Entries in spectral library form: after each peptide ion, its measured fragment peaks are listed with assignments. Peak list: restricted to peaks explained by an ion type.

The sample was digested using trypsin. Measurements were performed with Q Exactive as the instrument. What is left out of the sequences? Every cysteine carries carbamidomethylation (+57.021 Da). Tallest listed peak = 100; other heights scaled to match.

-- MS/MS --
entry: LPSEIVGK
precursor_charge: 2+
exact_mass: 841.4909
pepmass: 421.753
129.102, 49% y1-H2O
130.086, 12% y1-NH3
147.112, 25% y1
157.097, 7% VG internal
183.150, 13% a2
185.092, 13% PS internal
186.123, 6% y2-H2O
187.108, 12% y2-NH3
204.134, 37% y2
211.144, 7% b2
217.082, 7% SE internal
296.125, 12% PSE-H2O internal
303.202, 31% y3
314.134, 23% PSE internal
330.166, 21% SEI internal
365.210, 100% y7²⁺
399.224, 12% a4
416.288, 13% y4
427.219, 28% b4
526.287, 6% PSEIV internal
545.331, 15% y5
632.361, 73% y6
729.412, 47% y7
Probability: 0.99